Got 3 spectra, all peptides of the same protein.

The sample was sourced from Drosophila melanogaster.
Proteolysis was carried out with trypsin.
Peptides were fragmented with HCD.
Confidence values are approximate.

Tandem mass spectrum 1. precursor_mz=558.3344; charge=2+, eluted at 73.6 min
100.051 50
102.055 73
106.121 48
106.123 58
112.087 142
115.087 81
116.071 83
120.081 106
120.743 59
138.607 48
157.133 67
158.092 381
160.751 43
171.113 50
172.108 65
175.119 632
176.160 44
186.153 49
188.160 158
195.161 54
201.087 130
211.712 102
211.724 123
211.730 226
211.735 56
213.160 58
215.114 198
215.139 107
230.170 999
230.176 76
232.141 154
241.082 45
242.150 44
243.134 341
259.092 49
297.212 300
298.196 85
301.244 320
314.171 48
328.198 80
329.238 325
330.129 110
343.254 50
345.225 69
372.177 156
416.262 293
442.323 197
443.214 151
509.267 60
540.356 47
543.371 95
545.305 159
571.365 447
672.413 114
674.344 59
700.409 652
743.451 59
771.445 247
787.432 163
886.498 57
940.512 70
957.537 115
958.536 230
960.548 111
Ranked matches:
  (+229.16)-VLEEAIGR (0.99)
Assignments:
230.170: whole tag
700.409: b4
175.119: y1
571.365: b3
158.092: y1-NH3
243.134: int LE
329.238: b1
301.244: a1
416.262: y4
771.445: b5
215.114: y2-NH3
442.323: b2
787.432: y7
545.305: y5
372.177: int LEE
232.141: y2
443.214: int LEEA
112.087: imm. R-NH3
201.087: int EA
672.413: a4
330.129: int EEA
215.139: int LE-CO
543.371: a3
328.198: y3-NH3
102.055: imm. E
345.225: y3
674.344: y6
743.451: a5
171.113: int IG
259.092: int EE
314.171: int EAI
241.082: int EE-H2O
242.150: int AIG

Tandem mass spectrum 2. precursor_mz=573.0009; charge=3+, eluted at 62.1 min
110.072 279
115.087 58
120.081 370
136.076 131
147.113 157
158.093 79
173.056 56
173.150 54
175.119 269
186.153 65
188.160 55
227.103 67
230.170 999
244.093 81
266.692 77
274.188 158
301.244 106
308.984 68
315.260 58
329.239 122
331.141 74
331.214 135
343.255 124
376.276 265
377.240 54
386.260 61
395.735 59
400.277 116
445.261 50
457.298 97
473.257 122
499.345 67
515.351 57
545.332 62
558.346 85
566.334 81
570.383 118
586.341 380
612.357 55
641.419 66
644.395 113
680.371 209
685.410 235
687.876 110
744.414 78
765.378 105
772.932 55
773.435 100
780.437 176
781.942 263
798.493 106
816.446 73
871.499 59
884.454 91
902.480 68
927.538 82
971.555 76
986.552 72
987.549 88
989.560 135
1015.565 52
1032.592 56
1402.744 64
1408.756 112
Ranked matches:
  (+229.16)-LNEVLEEERK(+229.16) (0.99)
Assignments:
230.170: whole tag
586.341: b3
376.276: y1
685.410: b4
331.214: y3²⁺
343.255: b1
644.395: y3-NH3
687.876: y9²⁺
798.493: b5
773.435: y4-NH3
457.298: b2
558.346: a3
927.538: b6
566.334: y7²⁺
266.692: y2²⁺
902.480: y5-NH3
395.735: y4²⁺
315.260: a1
515.351: y2-NH3
1032.592: y6
1015.565: y6-NH3

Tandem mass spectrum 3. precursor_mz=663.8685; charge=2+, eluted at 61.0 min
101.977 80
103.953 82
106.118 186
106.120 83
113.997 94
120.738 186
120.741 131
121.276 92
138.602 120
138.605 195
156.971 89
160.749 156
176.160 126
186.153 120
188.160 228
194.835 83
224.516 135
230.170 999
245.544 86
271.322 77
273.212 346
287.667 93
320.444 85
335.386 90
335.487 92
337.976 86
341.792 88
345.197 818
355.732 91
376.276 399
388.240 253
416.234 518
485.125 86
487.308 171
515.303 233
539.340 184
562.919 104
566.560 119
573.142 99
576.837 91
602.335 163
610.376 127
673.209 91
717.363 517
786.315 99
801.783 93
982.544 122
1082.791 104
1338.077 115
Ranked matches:
  (+229.16)-DAVSDAYK(+229.16) (0.99)
Assignments:
230.170: whole tag
345.197: b1
416.234: b2
717.363: b5
376.276: y1
388.240: a2
515.303: b3
539.340: y2
487.308: a3
602.335: b4
610.376: y3
982.544: y7

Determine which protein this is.
Condensin complex subunit 1 (Cap-D2, Q9VAJ1).

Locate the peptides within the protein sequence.
VLEEAIGR (408-415), LNEVLEEERK (463-472), DAVSDAYK (656-663).

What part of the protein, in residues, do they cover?
They cover 2% of the protein, 26 of its 1380 residues.